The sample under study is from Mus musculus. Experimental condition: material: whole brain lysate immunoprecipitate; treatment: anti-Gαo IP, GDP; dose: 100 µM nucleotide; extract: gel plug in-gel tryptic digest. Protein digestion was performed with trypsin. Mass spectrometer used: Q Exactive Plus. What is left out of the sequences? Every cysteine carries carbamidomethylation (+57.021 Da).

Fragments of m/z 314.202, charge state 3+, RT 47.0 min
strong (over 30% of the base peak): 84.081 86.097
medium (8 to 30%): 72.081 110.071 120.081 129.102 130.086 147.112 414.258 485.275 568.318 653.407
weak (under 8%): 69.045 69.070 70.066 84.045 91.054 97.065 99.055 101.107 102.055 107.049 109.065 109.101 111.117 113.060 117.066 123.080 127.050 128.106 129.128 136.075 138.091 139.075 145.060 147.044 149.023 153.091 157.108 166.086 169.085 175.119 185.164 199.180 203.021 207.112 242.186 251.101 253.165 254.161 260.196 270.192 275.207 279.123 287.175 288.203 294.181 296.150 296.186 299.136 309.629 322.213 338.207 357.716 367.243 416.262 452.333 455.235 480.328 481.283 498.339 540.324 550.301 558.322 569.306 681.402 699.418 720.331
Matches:
1. LLRPNSLK (confidence 99%)
Intensity explained: 61% | Backbone bonds with an ion: 6 of 7 | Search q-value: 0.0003 | Order not fixed by the main ion series: N5-S6
Fragment matches: 70.066 = imm P, 84.081 = imm K-17, 86.097 = imm L/I, 101.107 = imm K, 129.102 = y1-18, 130.086 = y1-17, 147.112 = y1, 199.180 = a2, 242.186 = y2-18, 254.161 = int RP, 260.196 = y2, 270.192 = int LR, 299.136 = int PNS, 357.716 = y6(2+), 367.243 = int LRP, 414.258 = y7(2+), 452.333 = a4, 455.235 = int RPNS, 480.328 = b4, 481.283 = int LRPN, 558.322 = y5, 653.407 = a6, 681.402 = b6